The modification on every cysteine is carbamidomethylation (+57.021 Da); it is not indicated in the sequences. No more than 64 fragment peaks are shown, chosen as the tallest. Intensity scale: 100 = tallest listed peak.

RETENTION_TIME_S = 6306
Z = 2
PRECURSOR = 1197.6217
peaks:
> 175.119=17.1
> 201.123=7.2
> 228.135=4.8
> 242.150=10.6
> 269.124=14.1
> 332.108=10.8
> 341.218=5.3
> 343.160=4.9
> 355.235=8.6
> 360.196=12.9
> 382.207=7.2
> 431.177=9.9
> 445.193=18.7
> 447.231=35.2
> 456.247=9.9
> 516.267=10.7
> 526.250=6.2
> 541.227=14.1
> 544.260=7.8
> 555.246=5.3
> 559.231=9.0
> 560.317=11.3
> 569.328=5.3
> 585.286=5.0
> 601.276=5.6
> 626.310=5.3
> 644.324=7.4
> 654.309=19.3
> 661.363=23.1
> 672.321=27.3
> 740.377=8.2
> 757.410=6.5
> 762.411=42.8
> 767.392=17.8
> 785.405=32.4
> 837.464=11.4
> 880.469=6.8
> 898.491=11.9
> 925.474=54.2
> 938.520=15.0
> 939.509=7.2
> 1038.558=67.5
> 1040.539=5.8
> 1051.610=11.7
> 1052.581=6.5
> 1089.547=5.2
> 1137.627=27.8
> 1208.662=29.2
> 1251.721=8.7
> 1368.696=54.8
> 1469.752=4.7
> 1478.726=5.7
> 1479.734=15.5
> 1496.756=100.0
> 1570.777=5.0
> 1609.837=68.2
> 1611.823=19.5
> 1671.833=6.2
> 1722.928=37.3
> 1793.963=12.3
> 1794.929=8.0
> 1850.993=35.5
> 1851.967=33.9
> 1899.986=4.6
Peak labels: y1 +R 175.12, y3 +GQ 360.20, y4 +S 447.23, y5 +I 560.32, y6 +T 661.36, y7 +T 762.41, y8 +Y 925.47, y9 +L 1038.56, y10 +V 1137.63, y11 +A 1208.66, y12 +C 1368.70, y13 +Q 1496.76, y14 +I 1609.84, y15 +L 1722.93, y16 +A 1793.96, y17 +G 1850.99, b2 +LS 201.12, b4 +ED 445.19, b5 +V 544.26, b7 +GA 672.32, b8 +L 785.41, b9 +I 898.49, y13-NH3 1479.73, b5-H2O 526.25, b7-H2O 654.31, b8-H2O 767.39, b9-H2O 880.47, a5 516.27, a7 644.32, a8 757.41, int. VGA 228.14, int. IQ 242.15, int. SED 332.11, int. VGAL 341.22, int. DVGA 343.16, int. LIQ 355.24, int. SEDV 431.18
Matches:
1) LSEDVGALIQCAVLYTTISGQR (99%)
Modified residues: only the fixed ones
Calculated mass: 2393.2261 Da
Share of listed intensity explained: 78%
Cleavages seen: 18 of 21
Protein match: SEC24 homolog D, COPII coat complex component (Sec24d, Q6NXL1)

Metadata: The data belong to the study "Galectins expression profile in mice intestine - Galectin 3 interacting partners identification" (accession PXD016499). Taxonomy: Mus musculus. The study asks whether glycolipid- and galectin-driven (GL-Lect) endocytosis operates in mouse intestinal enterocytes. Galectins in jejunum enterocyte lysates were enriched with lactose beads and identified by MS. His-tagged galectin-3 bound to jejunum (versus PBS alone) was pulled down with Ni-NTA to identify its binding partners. Sample details: strain: C57BL/6; material: jejunum enterocytes. Protease: trypsin. Fragmentation by HCD.